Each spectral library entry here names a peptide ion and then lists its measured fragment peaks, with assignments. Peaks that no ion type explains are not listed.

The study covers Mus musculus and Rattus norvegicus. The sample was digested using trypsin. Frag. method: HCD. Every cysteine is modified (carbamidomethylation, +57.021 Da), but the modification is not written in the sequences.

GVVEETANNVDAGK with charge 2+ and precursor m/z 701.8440
129.102 100 a(2)
147.113 13 y(1)
157.097 66 b(2)
201.123 33 int(VE-CO)
204.134 32 y(2)
229.117 65 int(VE)
241.081 11 int(EE-H2O)
256.165 55 b(3)
259.091 9 int(EE)
275.170 43 y(3)
286.141 14 int(VDA)
357.214 11 a(4)
358.161 16 int(VEE)
385.206 14 b(4)
390.197 51 y(4)
489.265 20 y(5)
603.311 30 y(6)
717.349 50 y(7)
788.383 63 y(8)
889.435 87 y(9)
1000.471 17 y(10)-H2O
1001.459 11 y(10)-NH3
1018.477 67 y(10)
1129.506 19 y(11)-H2O
1147.514 65 y(11)
1246.588 15 y(12)
Confidence: 99%

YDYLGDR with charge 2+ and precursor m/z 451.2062
136.075 100 imm. Y
158.092 5 y(1)-NH3
175.119 34 y(1)
251.101 14 a(2)
279.097 16 b(2)
330.140 5 y(3)-NH3
347.166 23 y(3)
443.224 4 y(4)-NH3
460.250 20 y(4)
623.312 42 y(5)
738.338 26 y(6)
Confidence: 99%